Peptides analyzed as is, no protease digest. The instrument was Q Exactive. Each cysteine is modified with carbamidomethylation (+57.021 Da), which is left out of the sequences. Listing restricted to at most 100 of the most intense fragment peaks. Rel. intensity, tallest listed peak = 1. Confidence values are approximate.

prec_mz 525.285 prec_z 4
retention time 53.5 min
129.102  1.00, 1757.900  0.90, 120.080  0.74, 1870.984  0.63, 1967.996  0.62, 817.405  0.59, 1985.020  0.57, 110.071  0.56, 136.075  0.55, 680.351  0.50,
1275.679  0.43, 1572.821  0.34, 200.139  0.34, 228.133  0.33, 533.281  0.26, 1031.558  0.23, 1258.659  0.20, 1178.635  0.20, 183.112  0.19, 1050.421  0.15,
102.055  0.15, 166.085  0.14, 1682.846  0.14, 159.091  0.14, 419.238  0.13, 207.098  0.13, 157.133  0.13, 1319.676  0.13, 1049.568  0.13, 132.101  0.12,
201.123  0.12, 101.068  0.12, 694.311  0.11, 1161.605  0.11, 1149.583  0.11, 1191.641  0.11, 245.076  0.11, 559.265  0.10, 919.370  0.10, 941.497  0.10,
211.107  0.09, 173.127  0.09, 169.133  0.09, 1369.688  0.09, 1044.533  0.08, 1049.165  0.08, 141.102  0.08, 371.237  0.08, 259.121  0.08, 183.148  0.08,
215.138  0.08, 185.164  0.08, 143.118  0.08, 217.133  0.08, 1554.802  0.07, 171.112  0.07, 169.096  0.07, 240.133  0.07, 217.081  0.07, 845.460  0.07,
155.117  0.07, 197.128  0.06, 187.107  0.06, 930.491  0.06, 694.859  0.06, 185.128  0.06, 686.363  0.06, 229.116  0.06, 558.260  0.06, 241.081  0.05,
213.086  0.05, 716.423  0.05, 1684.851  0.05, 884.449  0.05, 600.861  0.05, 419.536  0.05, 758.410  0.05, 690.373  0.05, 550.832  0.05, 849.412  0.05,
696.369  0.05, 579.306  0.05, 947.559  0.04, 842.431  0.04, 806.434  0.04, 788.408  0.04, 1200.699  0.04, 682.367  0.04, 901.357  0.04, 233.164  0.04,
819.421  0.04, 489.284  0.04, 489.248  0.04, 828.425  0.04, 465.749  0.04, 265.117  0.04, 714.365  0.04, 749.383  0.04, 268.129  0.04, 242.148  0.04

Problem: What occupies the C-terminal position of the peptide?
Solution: Phenylalanine, written F.

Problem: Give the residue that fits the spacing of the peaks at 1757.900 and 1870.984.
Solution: The interval measures 113.084 and matches leucine or isoleucine (L/I), residue mass 113.084.

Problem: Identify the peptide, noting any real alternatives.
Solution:
1) INLGQGKETLNLHFNPRF [secure]

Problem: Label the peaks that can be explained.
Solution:
1757.900	y15
120.080	imm(F)
1870.984	y16
1967.996	y17-NH3
817.405	y6
1985.020	y17
110.071	imm(H)
680.351	y5
1572.821	y13
200.139	a2
228.133	b2
533.281	y4
1258.659	y10
102.055	imm(E)
166.085	y1
419.238	y3
941.497	b9
211.107	b2-NH3
1369.688	y11-H2O
1044.533	y8
215.138	int. TL
143.118	int. LG-CO
1554.802	y13-H2O
171.112	int. LG
197.128	int. TL-H2O
930.491	y7
758.410	y12++
579.306	y9++
842.431	y14-NH3++
465.749	y7++

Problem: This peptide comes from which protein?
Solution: Galectin-2 (Lgals2, Q9CQW5), residues 33 to 50.

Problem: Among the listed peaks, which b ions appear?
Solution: b2 and b9.

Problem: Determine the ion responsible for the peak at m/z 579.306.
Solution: Ion y9++ is the peak at m/z 579.306: the last 9 residues (LNLHFNPRF), charge 2+.